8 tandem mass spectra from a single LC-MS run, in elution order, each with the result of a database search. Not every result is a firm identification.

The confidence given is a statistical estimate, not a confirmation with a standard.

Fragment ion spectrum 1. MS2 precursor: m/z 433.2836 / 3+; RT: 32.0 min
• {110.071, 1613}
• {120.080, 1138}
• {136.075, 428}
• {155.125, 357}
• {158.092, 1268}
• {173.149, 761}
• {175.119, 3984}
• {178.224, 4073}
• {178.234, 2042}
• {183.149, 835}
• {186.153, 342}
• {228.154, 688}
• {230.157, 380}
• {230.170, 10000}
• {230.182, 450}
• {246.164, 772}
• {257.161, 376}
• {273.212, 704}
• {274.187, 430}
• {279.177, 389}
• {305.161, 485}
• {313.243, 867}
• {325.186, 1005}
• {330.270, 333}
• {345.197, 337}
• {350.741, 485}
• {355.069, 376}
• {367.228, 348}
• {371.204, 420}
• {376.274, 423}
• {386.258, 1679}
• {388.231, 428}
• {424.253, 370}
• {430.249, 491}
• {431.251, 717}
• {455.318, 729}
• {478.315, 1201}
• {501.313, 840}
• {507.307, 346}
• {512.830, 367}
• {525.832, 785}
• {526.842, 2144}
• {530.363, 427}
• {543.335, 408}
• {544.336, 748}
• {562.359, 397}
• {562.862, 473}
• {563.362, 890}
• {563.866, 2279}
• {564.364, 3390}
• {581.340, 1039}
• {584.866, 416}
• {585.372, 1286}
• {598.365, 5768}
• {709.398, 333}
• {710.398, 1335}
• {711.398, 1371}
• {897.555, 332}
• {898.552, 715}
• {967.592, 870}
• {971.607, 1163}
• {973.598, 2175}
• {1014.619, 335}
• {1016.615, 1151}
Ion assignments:
158.092,y1-NH3+
175.119,y1+
230.170,whole tag
257.161,y2-NH3+
274.187,y2+
325.186,PIN internal
350.741,b2++
371.204,y3-NH3+
388.231,y3+
424.253,PINV internal
478.315,y6++
501.313,y4+
512.830,b5++
562.359,b6++
562.862,b6++ 13C
581.340,y5-NH3+
598.365,y5+
Possible sequences:
1. (tmt)-P(ox)K(tmt)PINVR: 90%
Share of listed intensity explained: 39%
Backbone bonds with an ion: 6 of 6

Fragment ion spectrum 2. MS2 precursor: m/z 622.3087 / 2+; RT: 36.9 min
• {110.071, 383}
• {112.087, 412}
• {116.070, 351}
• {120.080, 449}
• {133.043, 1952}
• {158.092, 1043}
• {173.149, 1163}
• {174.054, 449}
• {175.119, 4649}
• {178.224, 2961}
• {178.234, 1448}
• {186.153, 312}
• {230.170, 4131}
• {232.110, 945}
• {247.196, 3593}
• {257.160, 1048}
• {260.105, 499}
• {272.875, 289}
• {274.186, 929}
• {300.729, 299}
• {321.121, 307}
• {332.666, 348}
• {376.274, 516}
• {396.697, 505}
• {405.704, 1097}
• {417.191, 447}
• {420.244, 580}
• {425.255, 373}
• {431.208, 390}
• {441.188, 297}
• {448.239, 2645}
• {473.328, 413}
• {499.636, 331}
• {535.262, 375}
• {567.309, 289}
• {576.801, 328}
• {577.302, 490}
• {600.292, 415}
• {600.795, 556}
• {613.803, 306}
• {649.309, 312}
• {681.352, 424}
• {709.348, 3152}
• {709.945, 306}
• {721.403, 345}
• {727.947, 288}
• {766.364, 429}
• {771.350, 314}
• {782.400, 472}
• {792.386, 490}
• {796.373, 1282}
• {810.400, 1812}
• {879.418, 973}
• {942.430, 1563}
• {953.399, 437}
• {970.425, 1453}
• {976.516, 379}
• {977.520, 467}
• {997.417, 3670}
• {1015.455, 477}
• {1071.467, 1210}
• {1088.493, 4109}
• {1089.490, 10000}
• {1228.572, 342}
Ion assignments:
112.087,immonium R-NH3
120.080,immonium F
133.043,immonium C(cam)
158.092,y1-NH3+
175.119,y1+
230.170,whole tag
257.160,y2-NH3+
274.186,y2+
417.191,y3-NH3+
420.244,a1+
448.239,b1+
535.262,y4+
567.309,a2+
577.302,b2-H2O+
649.309,y5+
681.352,a3+
709.348,b3+
782.400,a4+
792.386,b4-H2O+
796.373,y6+
810.400,b4+
942.430,a5+
953.399,b5-NH3+
970.425,b5+
Possible sequences:
1. (tmt)-W(diox)FNTC(cam)VR: 90%
Share of listed intensity explained: 42%
Backbone bonds with an ion: 6 of 6

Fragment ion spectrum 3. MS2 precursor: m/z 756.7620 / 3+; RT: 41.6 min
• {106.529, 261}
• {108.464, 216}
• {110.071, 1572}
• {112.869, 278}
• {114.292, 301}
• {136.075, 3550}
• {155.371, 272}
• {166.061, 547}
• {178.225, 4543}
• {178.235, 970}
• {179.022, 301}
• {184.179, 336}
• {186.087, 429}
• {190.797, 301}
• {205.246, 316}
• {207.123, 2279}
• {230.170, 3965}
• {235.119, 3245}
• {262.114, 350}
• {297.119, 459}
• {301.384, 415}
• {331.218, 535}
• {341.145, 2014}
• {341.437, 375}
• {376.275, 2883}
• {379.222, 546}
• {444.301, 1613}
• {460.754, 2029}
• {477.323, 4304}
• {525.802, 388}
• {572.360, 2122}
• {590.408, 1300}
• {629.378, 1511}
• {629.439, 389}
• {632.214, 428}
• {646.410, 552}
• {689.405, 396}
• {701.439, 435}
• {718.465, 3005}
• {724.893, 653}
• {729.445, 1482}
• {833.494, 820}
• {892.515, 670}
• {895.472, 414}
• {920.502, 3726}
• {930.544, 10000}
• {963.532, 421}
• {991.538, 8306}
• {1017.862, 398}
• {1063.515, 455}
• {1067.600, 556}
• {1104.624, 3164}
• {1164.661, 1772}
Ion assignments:
110.071,immonium H
136.075,immonium Y
186.087,QG internal
207.123,PH-CO internal
230.170,whole tag
235.119,PH internal
331.218,b1+
341.145,PDQ internal
376.275,y1+
444.301,b2+
477.323,y2+
572.360,b3+
590.408,y3+
629.378,b4+
701.439,y4-NH3+
718.465,y4+
833.494,y5+
920.502,b6+
930.544,y6+
991.538,b7+
1067.600,y7+
1104.624,b8+
1164.661,y8+
Possible sequences:
1. (tmt)-TIQGQYAIPHPDQLTK(tmt): 99%
Share of listed intensity explained: 76%
Backbone bonds with an ion: 14 of 15
Cleavage: one end was not made by the enzyme

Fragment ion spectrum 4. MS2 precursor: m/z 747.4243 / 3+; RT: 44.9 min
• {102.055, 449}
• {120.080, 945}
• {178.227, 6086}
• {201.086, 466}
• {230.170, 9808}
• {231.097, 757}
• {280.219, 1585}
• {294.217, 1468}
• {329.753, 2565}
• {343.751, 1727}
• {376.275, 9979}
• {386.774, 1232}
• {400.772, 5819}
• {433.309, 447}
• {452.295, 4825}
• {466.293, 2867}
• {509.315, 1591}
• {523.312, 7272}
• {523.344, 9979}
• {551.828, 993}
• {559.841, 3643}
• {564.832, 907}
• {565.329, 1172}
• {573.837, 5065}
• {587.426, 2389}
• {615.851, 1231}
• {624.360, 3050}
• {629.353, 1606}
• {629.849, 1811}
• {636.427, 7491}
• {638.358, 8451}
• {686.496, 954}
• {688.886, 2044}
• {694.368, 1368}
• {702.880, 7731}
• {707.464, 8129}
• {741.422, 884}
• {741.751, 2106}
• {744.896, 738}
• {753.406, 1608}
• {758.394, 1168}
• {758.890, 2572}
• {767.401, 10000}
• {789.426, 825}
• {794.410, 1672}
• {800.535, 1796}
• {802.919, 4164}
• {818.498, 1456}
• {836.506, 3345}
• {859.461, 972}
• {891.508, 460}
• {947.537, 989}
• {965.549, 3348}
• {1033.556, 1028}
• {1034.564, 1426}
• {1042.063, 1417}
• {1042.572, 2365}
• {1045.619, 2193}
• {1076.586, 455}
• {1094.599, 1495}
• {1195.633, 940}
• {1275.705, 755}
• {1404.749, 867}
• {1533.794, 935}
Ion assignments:
102.055,immonium E
120.080,immonium F
201.086,EA internal
230.170,whole tag
231.097,TE internal
294.217,b1++
343.751,b2++
376.275,y1+
400.772,b3++
466.293,b4++
523.312,b5++
523.344,y2+
564.832,b6-H2O++
565.329,b6-NH3++
573.837,b6++
587.426,b1+
629.353,b7-H2O++
629.849,b7-NH3++
636.427,y3+
638.358,b7++
686.496,b2+
694.368,b8-NH3++
702.880,b8++
707.464,y4+
741.422,p-H2O+++
741.751,p-NH3+++
758.394,b9-H2O++
758.890,b9-NH3++
767.401,b9++
794.410,b10-NH3++
800.535,b3+
802.919,b10++
818.498,y5-H2O+
836.506,y5+
859.461,b11++
947.537,y6-H2O+
965.549,y6+
1045.619,b5+
1076.586,y7-H2O+
1094.599,y7+
1195.633,y8+
1275.705,b7+
1404.749,b8+
1533.794,b9+
Possible sequences:
1. (tmt)-K(tmt)VNMNTEEEALFK(tmt): 99%
Share of listed intensity explained: 78%
Backbone bonds with an ion: 12 of 12
Cleavage: one end was not made by the enzyme

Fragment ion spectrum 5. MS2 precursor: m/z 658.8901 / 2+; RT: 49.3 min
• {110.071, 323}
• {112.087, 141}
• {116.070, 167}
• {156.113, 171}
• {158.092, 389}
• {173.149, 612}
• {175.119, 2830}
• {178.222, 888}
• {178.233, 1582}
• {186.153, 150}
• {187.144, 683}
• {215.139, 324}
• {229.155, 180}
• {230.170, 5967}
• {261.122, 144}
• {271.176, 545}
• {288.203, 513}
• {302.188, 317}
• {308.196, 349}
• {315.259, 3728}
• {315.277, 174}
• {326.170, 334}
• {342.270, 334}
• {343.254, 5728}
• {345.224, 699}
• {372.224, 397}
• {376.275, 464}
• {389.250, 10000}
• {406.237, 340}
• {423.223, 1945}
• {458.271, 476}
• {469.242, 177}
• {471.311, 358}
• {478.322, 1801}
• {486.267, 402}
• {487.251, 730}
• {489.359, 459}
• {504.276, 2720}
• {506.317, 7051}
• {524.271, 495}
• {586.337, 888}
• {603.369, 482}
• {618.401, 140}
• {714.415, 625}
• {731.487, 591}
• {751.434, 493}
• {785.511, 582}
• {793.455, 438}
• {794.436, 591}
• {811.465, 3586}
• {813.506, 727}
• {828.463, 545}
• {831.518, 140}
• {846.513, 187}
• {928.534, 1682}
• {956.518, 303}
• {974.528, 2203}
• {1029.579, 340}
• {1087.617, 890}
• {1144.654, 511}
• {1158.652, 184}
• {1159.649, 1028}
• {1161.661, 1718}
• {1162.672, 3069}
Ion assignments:
112.087,immonium R-NH3
158.092,y1-NH3+
175.119,y1+
187.144,TI-CO internal
215.139,TI internal
230.170,whole tag
261.122,YP internal
271.176,y2-NH3+
288.203,y2+
308.196,PPL internal
315.259,a1+
326.170,PLN(deam) internal
343.254,b1+
372.224,y3-NH3+
389.250,y3+
406.237,y7++
423.223,PPLN(deam) internal
478.322,a2+
486.267,y4-H2O+
487.251,y4-NH3+
504.276,y4+
506.317,b2+
524.271,PPLN(deam)T internal
603.369,b3+
714.415,y6+
785.511,a5+
793.455,y7-H2O+
794.436,y7-NH3+
811.465,y7+
813.506,b5+
928.534,b6+
956.518,y8-H2O+
974.528,y8+
1029.579,b7+
Possible sequences:
1. (tmt)-LYPPLN(deam)TIR: 99%
Share of listed intensity explained: 77%
Backbone bonds with an ion: 7 of 8

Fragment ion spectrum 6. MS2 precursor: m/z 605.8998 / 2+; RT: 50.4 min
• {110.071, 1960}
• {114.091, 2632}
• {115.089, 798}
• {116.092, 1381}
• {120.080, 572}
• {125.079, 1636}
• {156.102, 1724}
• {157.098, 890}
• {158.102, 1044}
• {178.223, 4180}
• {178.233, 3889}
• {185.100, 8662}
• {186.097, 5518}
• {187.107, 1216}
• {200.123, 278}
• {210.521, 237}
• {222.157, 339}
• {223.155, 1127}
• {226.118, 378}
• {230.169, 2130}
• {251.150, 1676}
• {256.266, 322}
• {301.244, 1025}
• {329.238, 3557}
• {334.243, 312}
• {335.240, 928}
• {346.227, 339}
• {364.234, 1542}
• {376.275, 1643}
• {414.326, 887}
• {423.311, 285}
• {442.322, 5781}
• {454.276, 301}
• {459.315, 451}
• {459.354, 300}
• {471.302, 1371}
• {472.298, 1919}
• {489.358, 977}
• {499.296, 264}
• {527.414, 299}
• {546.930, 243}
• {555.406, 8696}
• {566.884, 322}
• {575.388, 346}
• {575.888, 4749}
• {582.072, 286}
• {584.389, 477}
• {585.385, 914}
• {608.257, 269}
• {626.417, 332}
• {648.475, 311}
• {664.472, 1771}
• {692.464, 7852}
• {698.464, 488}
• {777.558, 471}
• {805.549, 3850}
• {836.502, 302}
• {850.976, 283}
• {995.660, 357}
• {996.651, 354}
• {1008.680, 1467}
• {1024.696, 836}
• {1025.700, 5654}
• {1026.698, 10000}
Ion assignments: none
Possible sequences: no peptide assigned

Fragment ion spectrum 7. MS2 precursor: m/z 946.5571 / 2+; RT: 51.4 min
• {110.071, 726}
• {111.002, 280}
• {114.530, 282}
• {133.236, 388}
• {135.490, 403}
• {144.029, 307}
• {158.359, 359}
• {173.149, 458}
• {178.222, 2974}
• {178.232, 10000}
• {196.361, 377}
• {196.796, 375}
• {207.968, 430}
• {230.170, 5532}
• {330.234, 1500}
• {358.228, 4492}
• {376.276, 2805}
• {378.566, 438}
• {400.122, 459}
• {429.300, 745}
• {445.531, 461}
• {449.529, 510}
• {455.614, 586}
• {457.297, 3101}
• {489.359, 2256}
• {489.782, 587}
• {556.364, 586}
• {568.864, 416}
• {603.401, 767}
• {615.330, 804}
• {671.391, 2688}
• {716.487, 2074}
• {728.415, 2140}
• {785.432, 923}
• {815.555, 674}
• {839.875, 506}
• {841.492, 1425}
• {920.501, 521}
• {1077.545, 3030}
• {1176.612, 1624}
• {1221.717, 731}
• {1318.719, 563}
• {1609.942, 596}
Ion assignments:
230.170,whole tag
330.234,a1+
358.228,b1+
376.276,y1+
429.300,a2+
457.297,b2+
489.359,y2+
556.364,b3+
603.401,y3+
671.391,b4+
716.487,y4+
728.415,b5+
785.432,b6+
815.555,y5+
1077.545,b8+
1176.612,b9+
1221.717,y9+
1318.719,y10-H2O+
Possible sequences:
1. (tmt)-QVVDGGYEVLNLK(tmt): 90%
Share of listed intensity explained: 59%
Backbone bonds with an ion: 11 of 12

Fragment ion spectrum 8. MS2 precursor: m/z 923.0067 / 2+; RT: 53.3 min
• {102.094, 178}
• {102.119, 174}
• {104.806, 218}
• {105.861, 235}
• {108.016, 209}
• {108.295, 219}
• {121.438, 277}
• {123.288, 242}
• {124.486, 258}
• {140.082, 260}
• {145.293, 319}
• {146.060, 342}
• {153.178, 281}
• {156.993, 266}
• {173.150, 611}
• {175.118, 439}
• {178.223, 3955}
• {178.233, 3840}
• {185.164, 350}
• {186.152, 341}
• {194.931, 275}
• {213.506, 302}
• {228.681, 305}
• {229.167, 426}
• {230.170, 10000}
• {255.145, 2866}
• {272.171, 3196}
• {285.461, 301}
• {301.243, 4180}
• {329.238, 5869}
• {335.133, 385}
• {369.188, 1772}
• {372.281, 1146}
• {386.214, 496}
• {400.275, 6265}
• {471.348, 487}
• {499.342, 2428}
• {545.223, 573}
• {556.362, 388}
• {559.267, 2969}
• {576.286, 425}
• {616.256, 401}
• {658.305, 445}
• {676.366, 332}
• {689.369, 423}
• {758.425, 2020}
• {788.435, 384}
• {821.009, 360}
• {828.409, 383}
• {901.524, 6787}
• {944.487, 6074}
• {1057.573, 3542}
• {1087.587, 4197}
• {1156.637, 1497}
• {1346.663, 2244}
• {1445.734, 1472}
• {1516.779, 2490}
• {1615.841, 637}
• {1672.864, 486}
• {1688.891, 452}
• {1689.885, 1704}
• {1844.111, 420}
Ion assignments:
175.118,y1+
230.170,whole tag
255.145,y2-NH3+
272.171,y2+
301.243,a1+
329.238,b1+
369.188,y3-NH3+
372.281,a2+
386.214,y3+
400.275,b2+
471.348,a3+
499.342,b3+
556.362,b4+
559.267,y4-NH3+
576.286,y4+
689.369,y5+
758.425,b6+
788.435,y6+
901.524,y7+
944.487,b8+
1057.573,b9+
1087.587,y9+
1156.637,b10+
1346.663,y12+
1445.734,y13+
1516.779,y14+
Possible sequences:
1. (tmt)-VAVGSDADLVIW(kyn)NPR: 90%
Share of listed intensity explained: 78%
Backbone bonds with an ion: 12 of 14

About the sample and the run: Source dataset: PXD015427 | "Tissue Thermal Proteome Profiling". Taxon: Rattus norvegicus. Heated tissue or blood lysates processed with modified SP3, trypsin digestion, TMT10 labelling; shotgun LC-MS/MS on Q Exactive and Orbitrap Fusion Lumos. Proteolytic enzyme: trypsin. Peptide fragmentation: HCD.